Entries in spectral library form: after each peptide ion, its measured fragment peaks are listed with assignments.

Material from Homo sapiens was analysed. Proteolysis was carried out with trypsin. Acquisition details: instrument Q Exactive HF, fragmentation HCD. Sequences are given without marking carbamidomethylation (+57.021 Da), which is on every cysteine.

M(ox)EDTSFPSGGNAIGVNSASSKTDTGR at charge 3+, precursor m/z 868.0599
<peaks>
185.056   24
185.093   77 internal-PS
208.525   39
210.026   69
213.087   38 b2-CH4SO+
245.077   77 internal-ED
249.091   140 a2+
259.074   108 b2-H2O+
260.197   95
262.139   36
263.070   40
277.085   296 b2+
286.103   65
300.131   63 internal-GGNA
310.103   46
328.114   119 b3-CH4SO+
333.188   335 y3+
358.162   53
364.133   78
366.129   61
387.163   23
392.113   314 b3+
396.147   70
413.177   93 internal-PSGGN
427.991   89
429.162   22 b4-CH4SO+
443.154   40
446.005   41
448.216   53 y4+
456.223   43
459.993   38
467.188   181
475.151   67 b4-H2O+
477.161   37
484.215   232 internal-PSGGNA
493.161   188 b4+
495.173   220
502.325   36
544.166   115
549.266   127 y5+
552.280   39
562.179   110 b5-H2O+
562.269   46 y11++
569.306   85
580.281   96
581.267   49
590.239   41
591.245   57
595.207   41
597.301   144
605.368   62
606.367   77
608.260   102
609.257   112
631.295   24
637.299   45
640.315   92 y13++
645.245   69
663.260   91 b6-CH4SO+
677.357   56 y6+
691.244   44
696.862   69 y14++
697.352   47
709.249   96 b6-H2O+
722.340   46
727.265   51 b6+
732.383   23 y15++
753.398   97
764.389   86 y7+
803.436   112
804.434   402
817.915   43 y17++
846.425   106 y18++
851.420   157 y8+
889.940   57 y19++
890.441   80 y19++ 13C
920.945   33
922.463   144 y9+
929.454   105 y20-H2O++
929.954   197 y20-NH3++
937.926   39
938.464   1000 y20++
957.480   42
988.945   47
1009.490   176 y10+
1012.002   180 y21++
1055.515   39 y22++
1106.054   34 y23++
1106.516   69 y11-NH3+
1123.536   466 y11+
1164.059   35
1222.607   125 y12+
1261.623   23 y13-H2O+
1262.602   91 y13-NH3+
1279.625   897 y13+
1392.708   247 y14+
1463.740   95 y15+
1543.730   57
1778.873   39 y19+
1875.925   42 y20+
</peaks>
Chance of being right: 0.99